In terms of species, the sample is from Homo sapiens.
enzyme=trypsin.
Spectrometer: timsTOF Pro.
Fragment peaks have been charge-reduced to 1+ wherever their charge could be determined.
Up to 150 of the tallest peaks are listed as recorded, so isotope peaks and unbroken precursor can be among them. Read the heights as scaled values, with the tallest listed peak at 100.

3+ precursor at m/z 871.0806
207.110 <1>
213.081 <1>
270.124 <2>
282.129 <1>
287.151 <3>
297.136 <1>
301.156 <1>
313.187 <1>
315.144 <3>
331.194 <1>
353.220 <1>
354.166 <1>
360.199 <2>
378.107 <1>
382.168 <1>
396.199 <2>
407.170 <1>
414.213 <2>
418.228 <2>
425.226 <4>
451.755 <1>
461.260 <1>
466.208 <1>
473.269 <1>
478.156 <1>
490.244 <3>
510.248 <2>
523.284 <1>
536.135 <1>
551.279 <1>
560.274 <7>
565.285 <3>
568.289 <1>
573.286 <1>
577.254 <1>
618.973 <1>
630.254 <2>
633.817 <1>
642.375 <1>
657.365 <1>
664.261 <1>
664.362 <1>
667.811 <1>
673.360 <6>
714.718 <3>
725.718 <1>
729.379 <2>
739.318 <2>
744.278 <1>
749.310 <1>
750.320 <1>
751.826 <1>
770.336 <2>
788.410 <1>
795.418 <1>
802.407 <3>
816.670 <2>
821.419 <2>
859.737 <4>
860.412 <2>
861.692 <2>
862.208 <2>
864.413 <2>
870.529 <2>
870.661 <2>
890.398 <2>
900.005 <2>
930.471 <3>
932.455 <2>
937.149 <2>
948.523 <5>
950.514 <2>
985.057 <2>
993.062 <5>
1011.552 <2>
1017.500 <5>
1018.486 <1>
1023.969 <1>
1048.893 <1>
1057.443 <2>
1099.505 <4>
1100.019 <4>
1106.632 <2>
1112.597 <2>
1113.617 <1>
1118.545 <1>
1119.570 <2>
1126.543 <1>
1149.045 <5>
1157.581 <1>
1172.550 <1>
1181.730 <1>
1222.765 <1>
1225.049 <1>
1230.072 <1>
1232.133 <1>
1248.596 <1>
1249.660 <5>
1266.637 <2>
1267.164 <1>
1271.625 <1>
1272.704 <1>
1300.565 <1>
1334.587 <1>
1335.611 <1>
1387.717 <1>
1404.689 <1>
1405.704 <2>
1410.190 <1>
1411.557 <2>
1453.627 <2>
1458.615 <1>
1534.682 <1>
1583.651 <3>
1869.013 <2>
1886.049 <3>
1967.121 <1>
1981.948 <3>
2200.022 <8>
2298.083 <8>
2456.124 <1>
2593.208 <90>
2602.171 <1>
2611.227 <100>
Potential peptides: {"QWVSEEHEEAHHTAYLVFSPSK": "probable, 90%"}
Calculated monoisotopic mass: 2610.2139 Da | Explained intensity: 34% | Observed mass: 2610.220 Da
Marked peaks: y3 331.194, y4 418.228, y6 664.362, y9 1011.552, y10 1112.597, y11 1249.660, y13++ 729.379, y17 1981.948, y19++ 1099.505, y20++ 1149.045, b2 315.144, b3 414.213, b12++ 750.320, b17++ 1023.969, y3-H2O 313.187, b2-H2O 297.136, b3-H2O 396.199, b13-NH3 1583.651, a2 287.151, parent 2611.227